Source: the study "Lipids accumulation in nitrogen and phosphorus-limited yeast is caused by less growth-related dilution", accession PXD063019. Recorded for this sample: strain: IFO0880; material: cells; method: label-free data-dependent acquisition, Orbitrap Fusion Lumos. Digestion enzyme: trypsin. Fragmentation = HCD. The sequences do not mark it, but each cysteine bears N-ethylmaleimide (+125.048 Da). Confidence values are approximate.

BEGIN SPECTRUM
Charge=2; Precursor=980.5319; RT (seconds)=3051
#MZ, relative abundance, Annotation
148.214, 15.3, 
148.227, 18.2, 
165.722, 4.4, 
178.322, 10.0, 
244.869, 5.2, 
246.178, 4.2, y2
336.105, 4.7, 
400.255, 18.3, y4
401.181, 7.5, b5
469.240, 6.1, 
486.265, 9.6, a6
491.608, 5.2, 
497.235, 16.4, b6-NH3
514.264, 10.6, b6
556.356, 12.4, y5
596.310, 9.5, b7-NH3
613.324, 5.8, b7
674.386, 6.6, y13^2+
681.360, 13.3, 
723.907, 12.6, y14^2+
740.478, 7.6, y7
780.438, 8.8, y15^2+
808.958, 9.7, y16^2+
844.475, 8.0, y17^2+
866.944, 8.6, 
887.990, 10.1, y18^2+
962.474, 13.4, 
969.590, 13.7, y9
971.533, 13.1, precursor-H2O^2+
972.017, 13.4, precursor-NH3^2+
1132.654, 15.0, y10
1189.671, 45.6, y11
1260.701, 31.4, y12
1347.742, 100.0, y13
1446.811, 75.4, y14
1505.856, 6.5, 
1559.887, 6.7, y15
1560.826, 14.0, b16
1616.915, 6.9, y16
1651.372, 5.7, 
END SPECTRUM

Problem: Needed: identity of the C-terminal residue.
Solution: Lysine, symbol K.

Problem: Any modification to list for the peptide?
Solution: No, nothing to report.

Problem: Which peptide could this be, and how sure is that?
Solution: ANSAGIVSAGYTQALRPGVK (almost certain, 99%)

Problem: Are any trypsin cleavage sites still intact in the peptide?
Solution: The peptide contains none.

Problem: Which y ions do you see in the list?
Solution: y2, y4, y5, y7, y9, y10, y11, y12, y13, y14, y15, y16, y17 and y18.